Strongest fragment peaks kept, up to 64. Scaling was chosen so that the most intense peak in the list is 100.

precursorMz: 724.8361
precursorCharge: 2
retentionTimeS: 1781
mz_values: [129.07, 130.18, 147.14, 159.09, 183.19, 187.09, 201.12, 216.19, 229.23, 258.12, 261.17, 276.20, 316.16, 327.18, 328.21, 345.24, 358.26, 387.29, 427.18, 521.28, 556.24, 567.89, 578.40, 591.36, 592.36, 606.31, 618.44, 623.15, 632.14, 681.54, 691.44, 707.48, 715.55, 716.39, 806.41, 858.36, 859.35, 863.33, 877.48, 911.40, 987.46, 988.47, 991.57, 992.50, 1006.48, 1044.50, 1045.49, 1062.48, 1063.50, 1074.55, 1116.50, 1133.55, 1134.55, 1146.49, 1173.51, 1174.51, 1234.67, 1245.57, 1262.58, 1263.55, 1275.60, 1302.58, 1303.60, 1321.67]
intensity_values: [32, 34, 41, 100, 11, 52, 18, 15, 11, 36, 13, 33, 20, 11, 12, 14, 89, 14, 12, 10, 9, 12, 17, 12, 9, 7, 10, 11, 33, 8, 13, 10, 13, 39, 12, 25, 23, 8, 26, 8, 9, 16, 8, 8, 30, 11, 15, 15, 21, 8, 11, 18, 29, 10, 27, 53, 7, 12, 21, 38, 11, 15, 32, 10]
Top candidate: SVEAAERDWEEK (prob. 0.99)
Mods: none | Share of listed intensity explained: 35% | Bonds covered: 9 of 11 | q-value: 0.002 | Species: Mus musculus | Neutral mass: 1447.658 Da | Residues the ladder does not order: E6-D8
Explained peaks:
m/z 187.09: b2
m/z 147.14: y1
m/z 258.12: y2-H2O
m/z 276.20: y2
m/z 632.14: y10²⁺
m/z 129.07: y1-H2O
m/z 1173.51: b10
m/z 858.36: b8
m/z 1262.58: y10
m/z 316.16: b3
m/z 1133.55: y9
m/z 1302.58: b11
m/z 1062.48: y8
m/z 1045.49: y8-NH3
m/z 387.29: b4
m/z 591.36: y4
m/z 1245.57: y10-NH3
m/z 1044.50: b9
m/z 1116.50: y9-NH3
m/z 681.54: y11²⁺
m/z 991.57: y7

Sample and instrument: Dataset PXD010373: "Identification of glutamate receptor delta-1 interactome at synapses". Source organism: Mus musculus. Digest: trypsin. Instrument = Orbitrap Fusion Lumos; fragmentation = HCD. Low-resolution MS/MS; allow 0.5 m/z on fragment masses.